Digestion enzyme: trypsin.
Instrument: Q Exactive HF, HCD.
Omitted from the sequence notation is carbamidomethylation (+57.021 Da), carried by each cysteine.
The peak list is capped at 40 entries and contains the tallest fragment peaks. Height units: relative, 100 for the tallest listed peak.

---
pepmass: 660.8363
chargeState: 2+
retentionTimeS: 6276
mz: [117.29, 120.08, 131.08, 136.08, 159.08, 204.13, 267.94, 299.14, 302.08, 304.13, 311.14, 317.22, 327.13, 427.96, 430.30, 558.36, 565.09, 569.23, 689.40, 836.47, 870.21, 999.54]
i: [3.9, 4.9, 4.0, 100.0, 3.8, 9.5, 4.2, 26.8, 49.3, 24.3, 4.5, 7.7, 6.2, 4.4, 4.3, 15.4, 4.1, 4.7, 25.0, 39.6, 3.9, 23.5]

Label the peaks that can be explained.
  204.13 y2
  317.22 y3
  558.36 y6
  689.40 y7
  836.47 y8
  999.54 y9
  159.08 b2
  304.13 b3-H2O
  131.08 a2
  299.14 internal-YY-CO
  311.14 internal-YF
  327.13 internal-YY
  120.08 Imm-F
  136.08 Imm-Y

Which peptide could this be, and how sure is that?
#1 ASYYFMGALLGK (0.99)

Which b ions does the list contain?
b2.